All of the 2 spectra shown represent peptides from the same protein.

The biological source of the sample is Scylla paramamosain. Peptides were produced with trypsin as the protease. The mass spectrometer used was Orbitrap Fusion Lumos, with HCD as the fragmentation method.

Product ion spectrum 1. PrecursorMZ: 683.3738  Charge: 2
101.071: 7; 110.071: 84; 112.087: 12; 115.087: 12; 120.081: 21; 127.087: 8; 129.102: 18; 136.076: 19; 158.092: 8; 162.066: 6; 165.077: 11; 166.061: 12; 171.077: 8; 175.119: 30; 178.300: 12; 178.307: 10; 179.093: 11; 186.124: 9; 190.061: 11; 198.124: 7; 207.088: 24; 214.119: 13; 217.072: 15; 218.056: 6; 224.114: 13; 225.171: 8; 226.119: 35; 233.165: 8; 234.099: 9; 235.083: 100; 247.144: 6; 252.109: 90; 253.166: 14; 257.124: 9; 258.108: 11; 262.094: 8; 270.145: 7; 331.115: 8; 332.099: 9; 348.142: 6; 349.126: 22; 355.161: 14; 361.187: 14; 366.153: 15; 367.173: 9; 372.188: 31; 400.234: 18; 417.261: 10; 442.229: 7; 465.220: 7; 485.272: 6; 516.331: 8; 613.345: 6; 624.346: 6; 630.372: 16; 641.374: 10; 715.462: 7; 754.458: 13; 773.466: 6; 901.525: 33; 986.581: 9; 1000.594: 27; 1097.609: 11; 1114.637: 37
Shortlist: {"NHNVFLRLPQQ": "almost certain"}
Labelled peaks: 101.07 -> Q immonium, 110.07 -> H immonium, 112.09 -> R-17 immonium, 120.08 -> F immonium, 186.12 -> int NV-28, 198.12 -> int PQ-28, 214.12 -> int NV, 224.11 -> a2, 226.12 -> int PQ, 234.10 -> b2-18, 235.08 -> b2-17, 247.14 -> int VF, 252.11 -> b2, 257.12 -> y2-18, 258.11 -> y2-17, 348.14 -> b3-18, 349.13 -> b3-17, 355.16 -> y3-17, 361.19 -> int NVF, 366.15 -> b3, 372.19 -> y3, 417.26 -> int FLR, 465.22 -> b4, 485.27 -> y4, 516.33 -> int VFLR, 624.35 -> y5-17, 641.37 -> y5, 754.46 -> y6, 901.53 -> y7, 1000.59 -> y8, 1097.61 -> y9-17, 1114.64 -> y9

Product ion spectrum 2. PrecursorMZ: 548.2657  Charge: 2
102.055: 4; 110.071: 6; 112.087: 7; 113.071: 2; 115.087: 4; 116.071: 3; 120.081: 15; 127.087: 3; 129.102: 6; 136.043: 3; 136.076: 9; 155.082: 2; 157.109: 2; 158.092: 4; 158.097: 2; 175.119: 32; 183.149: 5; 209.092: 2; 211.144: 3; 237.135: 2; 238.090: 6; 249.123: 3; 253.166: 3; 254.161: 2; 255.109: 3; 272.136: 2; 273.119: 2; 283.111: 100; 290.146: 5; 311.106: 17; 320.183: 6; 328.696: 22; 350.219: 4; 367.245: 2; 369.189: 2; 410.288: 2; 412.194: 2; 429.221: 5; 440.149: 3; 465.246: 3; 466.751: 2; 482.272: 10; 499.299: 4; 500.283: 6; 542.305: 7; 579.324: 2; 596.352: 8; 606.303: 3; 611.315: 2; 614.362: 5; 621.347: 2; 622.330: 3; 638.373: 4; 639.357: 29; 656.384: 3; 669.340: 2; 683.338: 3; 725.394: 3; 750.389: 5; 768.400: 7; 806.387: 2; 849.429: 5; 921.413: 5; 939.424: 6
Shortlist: {"M[Dioxidation]FEPLRDR": "highly likely"}
Labelled peaks: 102.06 -> E immonium, 112.09 -> R-17 immonium, 120.08 -> F immonium, 136.04 -> a1, 157.11 -> y1-18, 158.09 -> y1-17, 175.12 -> y1, 183.15 -> int PL-28, 211.14 -> int PL, 272.14 -> y2-18, 273.12 -> y2-17, 283.11 -> a2, 290.15 -> y2, 311.11 -> b2, 320.18 -> y5-17(2+), 328.70 -> y5(2+), 367.25 -> int PLR, 429.22 -> y3-17, 440.15 -> b3, 466.75 -> y7(2+), 482.27 -> int PLRD, 542.31 -> y4-17, 638.37 -> y5-18, 639.36 -> y5-17, 656.38 -> y5, 768.40 -> y6-17, 806.39 -> b6, 921.41 -> b7

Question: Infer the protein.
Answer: Cryptocyanin (O3P69_003807, A0AAW0UFM7).

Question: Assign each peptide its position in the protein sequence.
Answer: MFEPLRDR (61-68), NHNVFLRLPQQ (684-694).

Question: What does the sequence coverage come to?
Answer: covered=19; length=694 residues; coverage=3%